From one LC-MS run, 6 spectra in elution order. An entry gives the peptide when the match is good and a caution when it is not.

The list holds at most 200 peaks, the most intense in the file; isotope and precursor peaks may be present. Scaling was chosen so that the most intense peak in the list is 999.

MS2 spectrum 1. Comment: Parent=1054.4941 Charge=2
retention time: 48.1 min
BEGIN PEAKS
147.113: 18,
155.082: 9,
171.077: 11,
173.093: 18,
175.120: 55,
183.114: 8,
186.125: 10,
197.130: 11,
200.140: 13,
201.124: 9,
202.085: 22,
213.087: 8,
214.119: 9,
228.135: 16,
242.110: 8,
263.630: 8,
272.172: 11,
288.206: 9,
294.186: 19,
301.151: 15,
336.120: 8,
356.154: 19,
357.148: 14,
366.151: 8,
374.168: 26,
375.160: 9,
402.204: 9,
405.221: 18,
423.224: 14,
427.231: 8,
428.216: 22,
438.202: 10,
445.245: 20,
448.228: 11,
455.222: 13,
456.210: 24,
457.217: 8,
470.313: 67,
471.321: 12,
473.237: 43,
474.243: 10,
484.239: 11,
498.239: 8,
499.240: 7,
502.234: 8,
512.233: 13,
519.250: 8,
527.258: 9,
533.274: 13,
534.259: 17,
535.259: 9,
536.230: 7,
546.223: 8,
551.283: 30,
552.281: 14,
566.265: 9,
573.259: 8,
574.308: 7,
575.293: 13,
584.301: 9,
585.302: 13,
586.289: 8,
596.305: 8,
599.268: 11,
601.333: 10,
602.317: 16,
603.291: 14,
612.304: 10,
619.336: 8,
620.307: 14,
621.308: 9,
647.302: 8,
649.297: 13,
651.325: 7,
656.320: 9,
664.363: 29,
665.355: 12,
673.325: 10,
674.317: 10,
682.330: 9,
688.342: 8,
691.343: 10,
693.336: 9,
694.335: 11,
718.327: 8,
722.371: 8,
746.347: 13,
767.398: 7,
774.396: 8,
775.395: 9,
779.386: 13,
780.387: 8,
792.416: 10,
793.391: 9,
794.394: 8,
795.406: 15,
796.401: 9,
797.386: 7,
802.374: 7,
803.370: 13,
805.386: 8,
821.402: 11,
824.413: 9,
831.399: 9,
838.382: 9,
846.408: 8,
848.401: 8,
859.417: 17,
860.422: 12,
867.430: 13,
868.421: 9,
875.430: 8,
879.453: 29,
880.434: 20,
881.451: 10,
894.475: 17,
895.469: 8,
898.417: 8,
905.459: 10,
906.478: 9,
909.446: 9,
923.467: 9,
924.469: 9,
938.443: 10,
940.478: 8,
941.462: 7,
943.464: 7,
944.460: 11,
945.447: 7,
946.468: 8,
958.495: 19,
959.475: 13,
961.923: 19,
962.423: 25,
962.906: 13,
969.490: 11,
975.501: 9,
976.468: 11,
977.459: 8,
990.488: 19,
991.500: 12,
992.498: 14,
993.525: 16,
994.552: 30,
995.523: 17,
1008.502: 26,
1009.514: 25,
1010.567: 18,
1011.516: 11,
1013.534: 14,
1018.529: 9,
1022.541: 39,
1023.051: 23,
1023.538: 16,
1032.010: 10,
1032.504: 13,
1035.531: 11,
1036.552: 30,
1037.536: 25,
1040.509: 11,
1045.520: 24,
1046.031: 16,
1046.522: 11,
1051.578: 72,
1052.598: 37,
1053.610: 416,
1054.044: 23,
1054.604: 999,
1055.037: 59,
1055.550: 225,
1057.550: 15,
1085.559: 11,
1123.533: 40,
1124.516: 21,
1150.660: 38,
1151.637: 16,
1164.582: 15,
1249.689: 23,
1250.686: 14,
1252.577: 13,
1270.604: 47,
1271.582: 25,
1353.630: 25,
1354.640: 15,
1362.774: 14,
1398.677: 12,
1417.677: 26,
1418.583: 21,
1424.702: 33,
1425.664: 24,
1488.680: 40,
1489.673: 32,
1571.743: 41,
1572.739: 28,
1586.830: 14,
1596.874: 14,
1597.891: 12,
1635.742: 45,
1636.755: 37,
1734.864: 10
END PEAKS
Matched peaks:
- 147.113: y(1) +K
- 294.186: y(2) +F
- 423.224: y(3) +E
- 551.283: y(4) +Q
- 664.363: y(5) +I
- 792.416: y(6) +Q
- 879.453: y(7) +S
- 1008.502: y(8) +Q(deam)
- 1123.533: y(9) +D
- 1270.604: y(10) +F
- 1488.680: y(12) +AM(ox)
- 1635.742: y(13) +F
- 173.093: b(2) +AT
- 374.168: b(4) +SN
- 473.237: b(5) +V
- 620.307: b(6) +F
- 691.343: b(7) +A
- 838.382: b(8) +M(ox)
- 405.221: y(3)-H2O
- 533.274: y(4)-H2O
- 534.259: y(4)-NH3
- 775.395: y(6)-NH3
- 990.488: y(8)-H2O
- 1252.577: y(10)-H2O
- 1353.630: y(11)-CH4SO
- 1571.743: y(13)-CH4SO
- 155.082: b(2)-H2O
- 242.110: b(3)-H2O
- 356.154: b(4)-H2O
- 455.222: b(5)-H2O
- 456.210: b(5)-NH3
- 673.325: b(7)-H2O
- 674.317: b(7)-NH3
- 301.151: int SNV
- 366.151: int FAM(ox)
- 457.217: b(5)-NH3 13C
- 474.243: b(5) 13C
- 535.259: y(4)-NH3 13C
- 621.308: b(6) 13C
- 1009.514: y(8) 13C
- 1354.640: y(11)-CH4SO 13C
- 1489.673: y(12) 13C
- 1572.739: y(13)-CH4SO 13C
- 1636.755: y(13) 13C
Top hit: ATSNVFAM(ox)FDQ(deam)SQIQEFK - 95%

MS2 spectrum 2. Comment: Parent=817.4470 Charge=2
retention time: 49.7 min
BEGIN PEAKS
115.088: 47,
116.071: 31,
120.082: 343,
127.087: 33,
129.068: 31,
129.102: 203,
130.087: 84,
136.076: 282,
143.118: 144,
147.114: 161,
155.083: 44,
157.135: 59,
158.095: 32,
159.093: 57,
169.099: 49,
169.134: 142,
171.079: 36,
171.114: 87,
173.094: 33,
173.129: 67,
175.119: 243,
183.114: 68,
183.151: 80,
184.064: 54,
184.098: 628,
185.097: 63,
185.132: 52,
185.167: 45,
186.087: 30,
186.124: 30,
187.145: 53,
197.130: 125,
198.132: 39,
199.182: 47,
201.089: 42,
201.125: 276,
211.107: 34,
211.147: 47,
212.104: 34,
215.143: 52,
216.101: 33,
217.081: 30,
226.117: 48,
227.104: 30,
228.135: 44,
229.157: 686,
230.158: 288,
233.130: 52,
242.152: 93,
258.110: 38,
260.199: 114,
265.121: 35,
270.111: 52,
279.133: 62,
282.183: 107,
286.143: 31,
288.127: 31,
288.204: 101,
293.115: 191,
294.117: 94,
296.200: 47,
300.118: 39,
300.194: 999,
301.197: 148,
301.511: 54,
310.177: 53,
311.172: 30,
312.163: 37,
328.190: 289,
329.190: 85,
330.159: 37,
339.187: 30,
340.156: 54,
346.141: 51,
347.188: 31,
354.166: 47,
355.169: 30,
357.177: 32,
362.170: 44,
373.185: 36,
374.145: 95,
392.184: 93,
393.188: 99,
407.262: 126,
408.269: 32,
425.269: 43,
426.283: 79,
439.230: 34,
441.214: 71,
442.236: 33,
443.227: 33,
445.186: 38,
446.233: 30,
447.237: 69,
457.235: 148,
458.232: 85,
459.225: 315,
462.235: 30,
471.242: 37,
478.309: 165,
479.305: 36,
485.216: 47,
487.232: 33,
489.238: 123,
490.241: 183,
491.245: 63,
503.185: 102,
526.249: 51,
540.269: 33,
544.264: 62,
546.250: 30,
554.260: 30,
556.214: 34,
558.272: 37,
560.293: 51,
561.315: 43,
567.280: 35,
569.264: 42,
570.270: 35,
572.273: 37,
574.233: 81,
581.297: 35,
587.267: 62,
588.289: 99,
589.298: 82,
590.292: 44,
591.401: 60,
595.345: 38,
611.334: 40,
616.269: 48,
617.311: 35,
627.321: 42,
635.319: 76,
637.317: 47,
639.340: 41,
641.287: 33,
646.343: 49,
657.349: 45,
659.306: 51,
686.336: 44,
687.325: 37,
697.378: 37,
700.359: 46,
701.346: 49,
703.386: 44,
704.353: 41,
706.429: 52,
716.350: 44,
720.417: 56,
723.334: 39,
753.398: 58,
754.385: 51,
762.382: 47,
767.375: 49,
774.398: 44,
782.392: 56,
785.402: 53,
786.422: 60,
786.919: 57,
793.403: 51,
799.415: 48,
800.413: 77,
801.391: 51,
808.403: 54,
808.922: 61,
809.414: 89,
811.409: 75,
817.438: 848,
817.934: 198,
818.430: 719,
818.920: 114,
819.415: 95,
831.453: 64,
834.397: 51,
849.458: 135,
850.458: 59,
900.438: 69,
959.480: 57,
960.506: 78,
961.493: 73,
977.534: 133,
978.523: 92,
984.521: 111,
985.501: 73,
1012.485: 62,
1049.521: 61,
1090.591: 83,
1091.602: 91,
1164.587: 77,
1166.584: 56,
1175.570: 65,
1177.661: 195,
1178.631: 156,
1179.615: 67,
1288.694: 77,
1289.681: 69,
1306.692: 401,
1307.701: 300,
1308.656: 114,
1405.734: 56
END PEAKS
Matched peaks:
- 147.114: y(1) +K
- 260.199: y(2) +L
- 407.262: y(3) +F
- 478.309: y(4) +A
- 720.417: y(6) +EI
- 849.458: y(7) +E
- 977.534: y(8) +Q
- 1177.661: y(10) +SL
- 1306.692: y(11) +E
- 1405.734: y(12) +V
- 703.386: y(12)^2
- 328.190: b(2) +K(succ)V
- 457.235: b(3) +E
- 544.264: b(4) +S
- 657.349: b(5) +L
- 785.402: b(6) +Q
- 129.102: y(1)-H2O
- 130.087: y(1)-NH3
- 831.453: y(7)-H2O
- 960.506: y(8)-NH3
- 1288.694: y(11)-H2O
- 1289.681: y(11)-NH3
- 310.177: b(2)-H2O
- 526.249: b(4)-H2O
- 639.340: b(5)-H2O
- 201.125: a(1)
- 300.194: a(2)
- 808.922: parent-NH3^2
- 817.438: parent^2
- 120.082: immonium F
- 301.197: a(2) 13C
- 329.190: b(2) 13C
- 408.269: y(3) 13C
- 817.934: parent^2 13C
- 850.458: y(7) 13C
- 1307.701: y(11) 13C
Top hit: K(succ)VESLQEEIAFLK - 90%

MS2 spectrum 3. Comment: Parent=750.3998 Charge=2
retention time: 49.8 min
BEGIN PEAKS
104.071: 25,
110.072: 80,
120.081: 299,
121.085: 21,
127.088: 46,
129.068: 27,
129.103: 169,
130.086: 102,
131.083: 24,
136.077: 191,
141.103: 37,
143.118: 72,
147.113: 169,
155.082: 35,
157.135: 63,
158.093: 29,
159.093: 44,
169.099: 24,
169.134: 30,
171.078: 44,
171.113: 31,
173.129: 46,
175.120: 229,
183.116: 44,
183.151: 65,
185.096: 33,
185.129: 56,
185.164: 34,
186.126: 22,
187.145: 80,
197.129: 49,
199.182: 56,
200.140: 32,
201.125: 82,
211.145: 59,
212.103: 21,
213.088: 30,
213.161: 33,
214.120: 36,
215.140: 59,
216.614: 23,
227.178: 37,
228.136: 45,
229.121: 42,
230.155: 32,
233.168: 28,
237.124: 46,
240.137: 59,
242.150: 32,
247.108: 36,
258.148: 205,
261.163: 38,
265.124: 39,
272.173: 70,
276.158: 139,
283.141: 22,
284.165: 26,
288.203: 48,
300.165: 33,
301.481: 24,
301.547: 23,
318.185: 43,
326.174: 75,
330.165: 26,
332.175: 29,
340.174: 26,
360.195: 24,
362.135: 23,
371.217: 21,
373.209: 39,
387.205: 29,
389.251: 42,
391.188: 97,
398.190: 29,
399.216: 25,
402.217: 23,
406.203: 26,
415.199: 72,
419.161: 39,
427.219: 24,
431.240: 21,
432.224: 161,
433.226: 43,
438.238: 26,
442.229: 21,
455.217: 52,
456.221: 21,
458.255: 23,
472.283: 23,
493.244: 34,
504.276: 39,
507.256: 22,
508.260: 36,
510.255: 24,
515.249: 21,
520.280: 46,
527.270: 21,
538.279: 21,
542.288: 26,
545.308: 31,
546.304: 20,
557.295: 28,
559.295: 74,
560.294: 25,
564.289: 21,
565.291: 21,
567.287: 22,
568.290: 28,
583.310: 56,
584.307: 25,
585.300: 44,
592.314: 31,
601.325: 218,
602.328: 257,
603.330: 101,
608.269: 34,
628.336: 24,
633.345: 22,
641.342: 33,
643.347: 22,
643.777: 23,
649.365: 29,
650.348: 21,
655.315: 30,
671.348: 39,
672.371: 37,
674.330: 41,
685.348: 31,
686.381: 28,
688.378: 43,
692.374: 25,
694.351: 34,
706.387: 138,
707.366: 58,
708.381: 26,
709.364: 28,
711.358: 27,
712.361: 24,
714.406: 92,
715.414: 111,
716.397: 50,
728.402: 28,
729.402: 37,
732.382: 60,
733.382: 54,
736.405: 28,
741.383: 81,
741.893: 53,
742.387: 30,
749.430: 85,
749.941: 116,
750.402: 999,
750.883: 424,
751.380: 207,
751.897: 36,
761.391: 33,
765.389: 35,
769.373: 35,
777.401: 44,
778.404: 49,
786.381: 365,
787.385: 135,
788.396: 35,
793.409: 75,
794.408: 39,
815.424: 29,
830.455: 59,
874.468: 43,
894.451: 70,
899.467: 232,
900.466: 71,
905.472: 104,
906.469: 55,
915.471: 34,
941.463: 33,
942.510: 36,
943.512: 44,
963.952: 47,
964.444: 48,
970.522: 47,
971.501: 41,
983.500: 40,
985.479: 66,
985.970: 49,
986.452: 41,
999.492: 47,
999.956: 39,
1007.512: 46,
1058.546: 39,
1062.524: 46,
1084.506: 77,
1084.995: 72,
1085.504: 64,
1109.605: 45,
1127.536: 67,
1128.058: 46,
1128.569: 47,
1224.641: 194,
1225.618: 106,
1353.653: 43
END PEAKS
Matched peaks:
- 147.113: y(1) +K
- 276.158: y(2) +E
- 391.188: y(3) +D
- 504.276: y(4) +L
- 601.325: y(5) +P
- 714.406: y(6) +I
- 332.175: b(2) +(fo)-RF
- 671.348: b(5) +PLE
- 786.381: b(6) +D
- 899.467: b(7) +I
- 1109.605: b(9) +PL
- 1224.641: b(10) +D
- 1353.653: b(11) +E
- 129.103: y(1)-H2O
- 130.086: y(1)-NH3
- 258.148: y(2)-H2O
- 583.310: y(5)-H2O
- 941.463: y(8)-NH3
- 527.270: y(9)-H2O^2
- 546.304: b(9)-H2O^2
- 741.383: parent-H2O^2
- 326.174: int DIP
- 455.217: int PLED
- 120.081: immonium F
- 121.085: immonium F 13C
- 456.221: int PLED 13C
- 787.385: b(6) 13C
- 900.466: b(7) 13C
Top hit: (fo)-RFPLEDIPLDEK - 70%

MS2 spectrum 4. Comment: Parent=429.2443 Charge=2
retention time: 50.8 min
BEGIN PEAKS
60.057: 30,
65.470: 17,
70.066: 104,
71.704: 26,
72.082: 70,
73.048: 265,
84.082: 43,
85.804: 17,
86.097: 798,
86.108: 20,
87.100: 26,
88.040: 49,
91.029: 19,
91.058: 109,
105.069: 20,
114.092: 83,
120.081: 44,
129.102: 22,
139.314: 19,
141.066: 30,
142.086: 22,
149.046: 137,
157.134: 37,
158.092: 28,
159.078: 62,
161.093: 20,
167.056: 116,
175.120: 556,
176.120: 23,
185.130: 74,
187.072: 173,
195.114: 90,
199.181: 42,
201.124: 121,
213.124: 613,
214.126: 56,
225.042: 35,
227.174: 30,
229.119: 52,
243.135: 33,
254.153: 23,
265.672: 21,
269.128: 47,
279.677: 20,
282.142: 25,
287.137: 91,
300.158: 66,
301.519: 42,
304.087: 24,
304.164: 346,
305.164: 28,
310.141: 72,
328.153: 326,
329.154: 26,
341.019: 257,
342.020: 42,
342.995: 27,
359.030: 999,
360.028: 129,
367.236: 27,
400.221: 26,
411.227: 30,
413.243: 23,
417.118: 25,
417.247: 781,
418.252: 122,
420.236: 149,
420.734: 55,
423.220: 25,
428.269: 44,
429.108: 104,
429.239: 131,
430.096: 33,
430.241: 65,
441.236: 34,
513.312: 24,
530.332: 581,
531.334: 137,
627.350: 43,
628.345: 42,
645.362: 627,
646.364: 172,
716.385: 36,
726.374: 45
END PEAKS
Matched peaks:
- 175.120: y(1) +R
- 304.164: y(2) +E
- 417.247: y(3) +I
- 530.332: y(4) +L
- 265.672: y(4)^2
- 645.362: y(5) +D
- 142.086: b(1) +(fo)-L
- 213.124: b(2) +A
- 328.153: b(3) +D
- 441.236: b(4) +L
- 158.092: y(1)-NH3
- 287.137: y(2)-NH3
- 400.221: y(3)-NH3
- 513.312: y(4)-NH3
- 627.350: y(5)-H2O
- 195.114: b(2)-H2O
- 310.141: b(3)-H2O
- 423.220: b(4)-H2O
- 114.092: a(1)
- 185.130: a(2)
- 300.158: a(3)
- 413.243: a(4)
- 420.236: parent-H2O^2
- 429.239: parent^2
- 159.078: int AD-CO
- 187.072: int AD
- 201.124: int DL-CO
- 229.119: int DL
- 243.135: int IE
- 86.097: immonium L/I
- 88.040: immonium D
- 87.100: immonium L/I 13C
- 214.126: b(2) 13C
- 305.164: y(2) 13C
- 329.154: b(3) 13C
- 418.252: y(3) 13C
- 420.734: parent-H2O^2 13C
- 531.334: y(4) 13C
- 646.364: y(5) 13C
Top hit: (fo)-LADLIER - 80%

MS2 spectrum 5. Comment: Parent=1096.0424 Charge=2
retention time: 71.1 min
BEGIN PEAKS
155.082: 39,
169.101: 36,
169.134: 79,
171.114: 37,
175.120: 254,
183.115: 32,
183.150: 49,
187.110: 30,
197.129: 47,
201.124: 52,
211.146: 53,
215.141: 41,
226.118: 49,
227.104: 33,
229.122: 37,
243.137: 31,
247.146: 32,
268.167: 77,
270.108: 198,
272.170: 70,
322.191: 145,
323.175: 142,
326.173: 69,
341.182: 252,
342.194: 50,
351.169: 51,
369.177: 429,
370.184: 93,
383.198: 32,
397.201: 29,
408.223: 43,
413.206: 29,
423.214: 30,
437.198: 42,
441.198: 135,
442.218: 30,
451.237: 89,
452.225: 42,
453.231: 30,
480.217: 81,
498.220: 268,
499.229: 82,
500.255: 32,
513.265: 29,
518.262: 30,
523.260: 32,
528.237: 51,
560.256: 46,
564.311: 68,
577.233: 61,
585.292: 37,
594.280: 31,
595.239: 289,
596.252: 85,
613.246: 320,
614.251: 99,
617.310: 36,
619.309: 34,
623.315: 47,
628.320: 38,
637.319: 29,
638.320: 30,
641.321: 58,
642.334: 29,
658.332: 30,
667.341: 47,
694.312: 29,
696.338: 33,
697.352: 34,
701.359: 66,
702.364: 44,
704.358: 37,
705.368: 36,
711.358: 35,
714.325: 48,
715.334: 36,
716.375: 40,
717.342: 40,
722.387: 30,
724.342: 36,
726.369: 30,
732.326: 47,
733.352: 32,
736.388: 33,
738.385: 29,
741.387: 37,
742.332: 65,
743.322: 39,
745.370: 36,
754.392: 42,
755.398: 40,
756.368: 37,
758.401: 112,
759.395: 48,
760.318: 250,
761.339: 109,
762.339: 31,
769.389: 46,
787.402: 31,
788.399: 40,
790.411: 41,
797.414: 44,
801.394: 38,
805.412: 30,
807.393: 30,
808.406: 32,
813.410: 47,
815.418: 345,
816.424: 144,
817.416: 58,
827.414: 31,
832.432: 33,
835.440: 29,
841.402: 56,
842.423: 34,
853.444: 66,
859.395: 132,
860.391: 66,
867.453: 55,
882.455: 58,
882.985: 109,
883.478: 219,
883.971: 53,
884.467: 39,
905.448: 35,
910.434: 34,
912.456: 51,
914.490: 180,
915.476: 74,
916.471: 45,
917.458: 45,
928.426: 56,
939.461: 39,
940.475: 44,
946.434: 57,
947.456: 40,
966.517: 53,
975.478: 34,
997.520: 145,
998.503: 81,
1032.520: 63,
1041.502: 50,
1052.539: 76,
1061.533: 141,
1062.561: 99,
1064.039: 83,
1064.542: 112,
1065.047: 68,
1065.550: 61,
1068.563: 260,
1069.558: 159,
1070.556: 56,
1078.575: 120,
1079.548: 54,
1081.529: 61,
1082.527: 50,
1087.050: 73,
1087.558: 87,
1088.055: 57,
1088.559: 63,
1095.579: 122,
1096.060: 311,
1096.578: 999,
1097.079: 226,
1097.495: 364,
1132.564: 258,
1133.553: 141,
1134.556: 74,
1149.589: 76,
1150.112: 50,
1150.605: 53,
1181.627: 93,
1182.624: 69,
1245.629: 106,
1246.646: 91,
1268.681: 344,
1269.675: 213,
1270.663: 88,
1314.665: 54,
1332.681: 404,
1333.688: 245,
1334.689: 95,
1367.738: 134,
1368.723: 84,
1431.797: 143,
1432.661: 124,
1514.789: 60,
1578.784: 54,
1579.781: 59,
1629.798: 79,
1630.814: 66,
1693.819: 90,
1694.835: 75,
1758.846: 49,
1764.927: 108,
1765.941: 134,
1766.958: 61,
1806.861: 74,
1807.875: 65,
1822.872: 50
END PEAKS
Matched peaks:
- 175.120: y(1) +R
- 322.191: y(2) +F
- 451.237: y(3) +E
- 564.311: y(4) +L
- 758.401: y(6) +GH
- 815.418: y(7) +G
- 914.490: y(8) +V
- 1061.533: y(9) +M(ox)
- 1132.564: y(10) +A
- 1245.629: y(11) +L
- 623.315: y(11)^2
- 1332.681: y(12) +S
- 716.375: y(13)^2 +V
- 1578.784: y(14) +F
- 1693.819: y(15) +D
- 1822.872: y(16) +E
- 270.108: b(3) +(fo)-SGP
- 369.177: b(4) +V
- 498.220: b(5) +E
- 613.246: b(6) +D
- 760.318: b(7) +F
- 859.395: b(8) +V
- 946.434: b(9) +S
- 797.414: y(7)-H2O
- 997.520: y(9)-CH4SO
- 1068.563: y(10)-CH4SO
- 1268.681: y(12)-CH4SO
- 1314.665: y(12)-H2O
- 658.332: y(12)-NH3^2
- 351.169: b(4)-H2O
- 480.217: b(5)-H2O
- 595.239: b(6)-H2O
- 928.426: b(9)-H2O
- 1041.502: b(10)-H2O
- 341.182: a(4)
- 732.326: a(7)
- 1064.039: parent-CH4SO^2
- 155.082: int GP
- 169.134: int PV-CO
- 183.115: int SL-H2O
- 187.110: int VS
- 197.129: int PV
- 201.124: int SL
- 247.146: int FV
- 326.173: int PVE
- 441.198: int PVED
- 370.184: b(4) 13C
- 614.251: b(6) 13C
- 816.424: y(7) 13C
- 860.391: b(8) 13C
- 1064.542: parent-CH4SO^2 13C
- 1065.047: parent-CH4SO^2 13C2
- 1065.550: parent-CH4SO^2 13C3
- 1069.558: y(10)-CH4SO 13C
- 1070.556: y(10)-CH4SO 13C2
- 1269.675: y(12)-CH4SO 13C
- 1333.688: y(12) 13C
- 1334.689: y(12) 13C2
- 1579.781: y(14) 13C
- 1694.835: y(15) 13C
Top hit: (fo)-SGPVEDFVSLAM(ox)VGGHLEFR - 90%

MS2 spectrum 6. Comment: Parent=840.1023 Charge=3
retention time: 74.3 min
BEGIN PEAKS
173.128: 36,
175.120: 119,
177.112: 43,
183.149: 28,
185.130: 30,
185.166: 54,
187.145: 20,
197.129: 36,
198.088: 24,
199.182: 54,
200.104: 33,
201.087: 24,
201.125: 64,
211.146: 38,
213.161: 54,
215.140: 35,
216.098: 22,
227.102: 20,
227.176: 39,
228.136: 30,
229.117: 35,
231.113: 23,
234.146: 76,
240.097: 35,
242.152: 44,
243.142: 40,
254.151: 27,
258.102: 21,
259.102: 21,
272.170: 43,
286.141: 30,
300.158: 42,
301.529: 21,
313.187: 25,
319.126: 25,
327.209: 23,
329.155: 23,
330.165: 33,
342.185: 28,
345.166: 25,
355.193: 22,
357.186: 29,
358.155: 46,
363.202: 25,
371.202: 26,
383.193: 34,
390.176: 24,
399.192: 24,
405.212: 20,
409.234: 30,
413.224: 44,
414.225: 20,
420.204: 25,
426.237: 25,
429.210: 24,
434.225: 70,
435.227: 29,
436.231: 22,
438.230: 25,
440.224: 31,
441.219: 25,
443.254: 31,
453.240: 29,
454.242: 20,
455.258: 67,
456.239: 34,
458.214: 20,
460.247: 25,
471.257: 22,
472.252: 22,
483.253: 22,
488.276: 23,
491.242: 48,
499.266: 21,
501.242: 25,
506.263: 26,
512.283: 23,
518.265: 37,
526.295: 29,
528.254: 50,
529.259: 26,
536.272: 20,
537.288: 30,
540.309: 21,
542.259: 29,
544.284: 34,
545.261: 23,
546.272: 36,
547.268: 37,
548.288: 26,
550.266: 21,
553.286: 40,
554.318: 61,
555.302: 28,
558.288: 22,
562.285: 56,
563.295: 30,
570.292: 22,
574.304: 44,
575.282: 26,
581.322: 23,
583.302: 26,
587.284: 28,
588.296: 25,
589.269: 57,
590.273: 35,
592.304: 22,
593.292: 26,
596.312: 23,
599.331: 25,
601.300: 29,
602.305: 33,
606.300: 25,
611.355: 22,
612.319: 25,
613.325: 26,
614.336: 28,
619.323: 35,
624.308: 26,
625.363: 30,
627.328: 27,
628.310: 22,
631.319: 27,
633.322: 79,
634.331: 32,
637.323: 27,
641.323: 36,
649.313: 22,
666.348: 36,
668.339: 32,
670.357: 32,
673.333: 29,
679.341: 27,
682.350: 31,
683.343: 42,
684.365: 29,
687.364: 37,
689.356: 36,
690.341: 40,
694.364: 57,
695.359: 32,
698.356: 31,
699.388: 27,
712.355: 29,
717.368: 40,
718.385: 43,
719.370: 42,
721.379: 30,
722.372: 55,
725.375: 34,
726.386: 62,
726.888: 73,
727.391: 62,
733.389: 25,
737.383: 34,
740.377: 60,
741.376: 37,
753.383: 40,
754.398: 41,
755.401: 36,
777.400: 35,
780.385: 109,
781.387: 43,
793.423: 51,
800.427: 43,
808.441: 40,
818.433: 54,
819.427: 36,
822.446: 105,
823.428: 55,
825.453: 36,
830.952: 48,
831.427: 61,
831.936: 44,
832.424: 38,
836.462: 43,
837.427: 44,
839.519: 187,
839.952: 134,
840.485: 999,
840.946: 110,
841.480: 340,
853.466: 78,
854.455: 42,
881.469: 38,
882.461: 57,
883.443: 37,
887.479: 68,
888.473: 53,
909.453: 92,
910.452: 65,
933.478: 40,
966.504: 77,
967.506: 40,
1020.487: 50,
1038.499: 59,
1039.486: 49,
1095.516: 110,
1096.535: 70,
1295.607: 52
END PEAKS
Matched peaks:
- 234.146: y(2) +SK
- 434.225: y(4) +AE
- 562.285: y(5) +Q
- 633.322: y(6) +A
- 780.385: y(7) +F
- 1095.516: y(9) +EE(cam)
- 1295.607: y(11) +SL
- 1096.535: y(19)^2
- 213.161: b(2) +VL
- 455.258: b(4) +NQ
- 554.318: b(5) +V
- 625.363: b(6) +A
- 853.466: b(8) +DL
- 545.261: y(5)-NH3
- 438.230: b(4)-NH3
- 722.372: b(7)-H2O
- 836.462: b(8)-NH3
- 185.166: a(2)
- 286.141: int VAD
- 330.165: int SLE
- 435.227: y(4) 13C
- 634.331: y(6) 13C
- 781.387: y(7) 13C
Top hit: VLNQVADLLEQSLEE(cam)FAQAESK - 40% or VLNQVADLLEQSLE(cam)EFAQAESK - 35%

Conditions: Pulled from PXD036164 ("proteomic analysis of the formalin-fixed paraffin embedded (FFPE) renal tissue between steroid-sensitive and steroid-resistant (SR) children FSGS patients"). Organism(s): Homo sapiens. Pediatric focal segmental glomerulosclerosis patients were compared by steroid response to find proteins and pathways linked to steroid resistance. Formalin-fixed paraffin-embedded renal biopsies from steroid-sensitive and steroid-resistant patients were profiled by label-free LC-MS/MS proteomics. Protein digestion was performed with trypsin. Tandem mass spectra were obtained on Q Exactive HF by means of HCD fragmentation.